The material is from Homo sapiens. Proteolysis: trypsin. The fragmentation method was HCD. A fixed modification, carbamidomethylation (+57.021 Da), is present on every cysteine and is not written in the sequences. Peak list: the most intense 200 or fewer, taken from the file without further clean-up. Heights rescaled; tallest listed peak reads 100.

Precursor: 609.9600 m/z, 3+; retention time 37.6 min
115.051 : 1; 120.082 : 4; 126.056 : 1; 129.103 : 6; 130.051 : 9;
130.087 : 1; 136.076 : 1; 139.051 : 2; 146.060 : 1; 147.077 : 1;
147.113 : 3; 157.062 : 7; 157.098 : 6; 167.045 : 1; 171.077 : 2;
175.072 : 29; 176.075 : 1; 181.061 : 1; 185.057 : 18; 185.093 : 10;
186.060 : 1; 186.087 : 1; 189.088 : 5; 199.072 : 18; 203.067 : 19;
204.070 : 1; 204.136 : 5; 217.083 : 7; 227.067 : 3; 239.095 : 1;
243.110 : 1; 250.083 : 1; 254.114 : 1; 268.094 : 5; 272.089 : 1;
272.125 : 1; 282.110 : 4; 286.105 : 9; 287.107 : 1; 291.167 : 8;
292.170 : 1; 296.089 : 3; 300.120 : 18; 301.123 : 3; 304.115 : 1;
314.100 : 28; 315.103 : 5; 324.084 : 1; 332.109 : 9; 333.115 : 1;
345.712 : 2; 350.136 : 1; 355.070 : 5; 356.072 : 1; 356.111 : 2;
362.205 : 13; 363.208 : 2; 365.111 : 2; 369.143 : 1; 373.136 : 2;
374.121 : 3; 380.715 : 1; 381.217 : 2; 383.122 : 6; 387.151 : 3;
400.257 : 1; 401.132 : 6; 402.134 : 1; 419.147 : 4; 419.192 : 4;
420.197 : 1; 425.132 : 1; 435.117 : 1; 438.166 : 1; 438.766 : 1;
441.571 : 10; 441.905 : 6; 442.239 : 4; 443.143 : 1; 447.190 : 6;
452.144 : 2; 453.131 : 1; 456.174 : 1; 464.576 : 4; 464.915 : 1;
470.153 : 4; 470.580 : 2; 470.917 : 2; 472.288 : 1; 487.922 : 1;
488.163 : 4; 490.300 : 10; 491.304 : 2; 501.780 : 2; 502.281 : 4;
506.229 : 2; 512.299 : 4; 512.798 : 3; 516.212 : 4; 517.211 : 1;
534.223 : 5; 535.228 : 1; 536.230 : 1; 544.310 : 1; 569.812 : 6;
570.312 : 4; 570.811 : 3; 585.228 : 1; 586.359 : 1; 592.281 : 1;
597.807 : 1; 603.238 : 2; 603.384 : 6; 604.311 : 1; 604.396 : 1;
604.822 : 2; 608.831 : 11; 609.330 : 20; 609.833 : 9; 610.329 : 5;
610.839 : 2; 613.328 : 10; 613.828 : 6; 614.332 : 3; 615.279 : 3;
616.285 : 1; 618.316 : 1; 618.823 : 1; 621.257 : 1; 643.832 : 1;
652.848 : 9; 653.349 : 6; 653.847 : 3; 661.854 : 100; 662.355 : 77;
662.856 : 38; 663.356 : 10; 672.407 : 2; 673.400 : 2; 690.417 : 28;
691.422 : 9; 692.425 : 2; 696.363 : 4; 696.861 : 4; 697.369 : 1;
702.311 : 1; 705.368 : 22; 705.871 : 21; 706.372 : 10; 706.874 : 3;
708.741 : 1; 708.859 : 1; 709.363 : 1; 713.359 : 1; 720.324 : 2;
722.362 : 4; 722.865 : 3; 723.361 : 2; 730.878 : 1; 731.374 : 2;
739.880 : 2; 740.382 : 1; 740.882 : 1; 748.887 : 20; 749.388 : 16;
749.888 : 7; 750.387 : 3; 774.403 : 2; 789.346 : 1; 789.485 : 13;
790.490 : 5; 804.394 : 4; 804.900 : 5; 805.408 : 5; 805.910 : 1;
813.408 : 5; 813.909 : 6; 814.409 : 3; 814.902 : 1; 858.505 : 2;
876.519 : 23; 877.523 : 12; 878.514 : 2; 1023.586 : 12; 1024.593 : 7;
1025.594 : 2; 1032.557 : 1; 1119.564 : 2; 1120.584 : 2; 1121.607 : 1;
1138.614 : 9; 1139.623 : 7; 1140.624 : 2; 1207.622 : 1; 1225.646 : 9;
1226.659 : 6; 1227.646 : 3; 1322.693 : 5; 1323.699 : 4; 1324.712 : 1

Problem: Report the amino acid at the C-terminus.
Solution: The residue is lysine (K).

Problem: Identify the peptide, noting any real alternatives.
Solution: DSESSPSDFSVSLKASGK
Estimated confidence: 99%
Also possible: none close

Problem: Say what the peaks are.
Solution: 120.082: imm(F), 129.103: y1-H2O, 130.087: y1-NH3, 147.113: y1, 157.098: internal SP-CO, 175.072: a2, 176.075: a2 isotope, 185.057: b2-H2O, 185.093: internal SP, 186.060: b2-H2O isotope, 189.088: internal SE-CO, 199.072: internal SE-H2O, 203.067: b2, 204.070: b2 isotope, 204.136: y2, 217.083: internal SE, 254.114: internal SSP-H2O, 272.125: internal SSP, 282.110: internal PSD-H2O, 291.167: y3, 292.170: y3 isotope, 300.120: internal PSD, 301.123: internal PSD isotope, 304.115: a3, 314.100: b3-H2O, 315.103: b3-H2O isotope, 332.109: b3, 333.115: b3 isotope, 345.712: y7++, 350.136: internal SDF, 362.205: y4, 363.208: y4 isotope, 387.151: internal SPSD, 400.257: internal SLKA, 401.132: b4-H2O, 402.134: b4-H2O isotope, 419.147: b4, 438.766: y9++, 447.190: internal PSDF, 472.288: y5-H2O, 488.163: b5-H2O, 490.300: y5, 491.304: y5 isotope, 512.299: y10++, 512.798: y10++ isotope, 534.223: internal PSDFS, 535.228: internal PSDFS isotope, 536.230: internal PSDFS 2nd isotope, 569.812: y11++, 570.312: y11++ isotope, 570.811: y11++ 2nd isotope, 586.359: y6-NH3, 603.384: y6, 613.328: y12++, 613.828: y12++ isotope, 614.332: y12++ 2nd isotope, 652.848: y13-H2O++, 653.349: y13-H2O++ isotope, 653.847: y13-H2O++ 2nd isotope, 661.854: y13++, 662.355: y13++ isotope, 662.856: y13++ 2nd isotope, 663.356: y13++ 3rd isotope, 672.407: y7-H2O, 690.417: y7, 691.422: y7 isotope, 692.425: y7 2nd isotope, 696.363: y14-H2O++, 696.861: y14-NH3++, 705.368: y14++, 705.871: y14++ isotope, 706.372: y14++ 2nd isotope, 706.874: y14++ 3rd isotope, 739.880: y15-H2O++, 740.382: y15-H2O++ isotope, 740.882: y15-H2O++ 2nd isotope, 748.887: y15++, 749.388: y15++ isotope, 749.888: y15++ 2nd isotope, 750.387: y15++ 3rd isotope, 789.485: y8, 790.490: y8 isotope, 804.900: y16-NH3++, 805.408: y16-NH3++ isotope, 805.910: y16-NH3++ 2nd isotope, 813.408: y16++, 813.909: y16++ isotope, 814.409: y16++ 2nd isotope, 858.505: y9-H2O, 876.519: y9, 877.523: y9 isotope, 1023.586: y10, 1024.593: y10 isotope, 1025.594: y10 2nd isotope, 1138.614: y11, 1139.623: y11 isotope, 1140.624: y11 2nd isotope, 1225.646: y12, 1226.659: y12 isotope, 1322.693: y13, 1323.699: y13 isotope, 1324.712: y13 2nd isotope

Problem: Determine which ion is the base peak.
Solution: The ion y13++ gives the peak at m/z 661.854; it corresponds to the last 13 residues (PSDFSVSLKASGK), charge 2+.

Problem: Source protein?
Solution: Cytoplasmic protein NCK2 (NCK2, O43639), residues 312 to 329.